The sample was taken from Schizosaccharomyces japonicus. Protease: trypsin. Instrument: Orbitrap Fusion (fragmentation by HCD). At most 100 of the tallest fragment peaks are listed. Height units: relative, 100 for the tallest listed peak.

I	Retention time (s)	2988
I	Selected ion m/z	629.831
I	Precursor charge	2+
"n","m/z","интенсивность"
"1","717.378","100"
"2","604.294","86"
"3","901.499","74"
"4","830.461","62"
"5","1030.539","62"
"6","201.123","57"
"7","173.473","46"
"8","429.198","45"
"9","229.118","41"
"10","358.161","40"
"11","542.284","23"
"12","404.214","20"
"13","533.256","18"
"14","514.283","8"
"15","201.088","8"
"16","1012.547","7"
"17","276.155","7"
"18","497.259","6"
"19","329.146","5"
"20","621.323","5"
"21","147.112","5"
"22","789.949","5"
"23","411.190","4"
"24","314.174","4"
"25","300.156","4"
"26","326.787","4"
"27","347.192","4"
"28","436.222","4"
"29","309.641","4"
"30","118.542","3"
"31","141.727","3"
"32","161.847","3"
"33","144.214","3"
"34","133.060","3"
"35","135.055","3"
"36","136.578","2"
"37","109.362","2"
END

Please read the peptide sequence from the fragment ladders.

Precursor m/z 629.831, charge 2+, neutral mass 1257.647 Da.

y series, C-terminal residue first, counted from water plus a proton (19.018):
y1 147.112: +128.094 = K
y2 276.155: +129.043 = E
y3 347.192: +71.037 = A
y4 404.214: +57.022 = G
y5 533.256: +129.042 = E
y6 604.294: +71.038 = A
y7 717.378: +113.084 = L/I
y8 830.461: +113.083 = L/I
y9 901.499: +71.038 = A
y10 1030.539: +129.040 = E
Intact peptide (MH+) less the final y ion: 228.12 = maybe D + L/I, or E + V; order not shown

The b ladder begins at 1.007 (a proton) and is read from the N-terminus:
b2 229.118: +228.111 = maybe D + L/I, or E + V, or M + P; order not shown
b3 358.161: +129.043 = E
b4 429.198: +71.037 = A
b5 542.284: +113.086 = L/I

From these steps alone: (228.111 Da)EALLAEGAEK. Each L may be isoleucine.

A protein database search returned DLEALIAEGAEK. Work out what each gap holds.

228.111: DL, 228.111 by calculation
Its calculated mass is 1257.645 Da, and the precursor gives 1257.647.

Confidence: very high, 99%
Annotated peaks:
y1: 147.112
y2: 276.155
y3: 347.192
y4: 404.214
y5: 533.256
y6: 604.294
y7: 717.378
y8: 830.461
y9: 901.499
y10: 1030.539
b2: 229.118
b3: 358.161
b4: 429.198
b5: 542.284
b4-H2O: 411.190
a2: 201.123
a5: 514.283
prec-NH3 2+: 621.323
EA internal: 201.088
AEGA internal: 329.146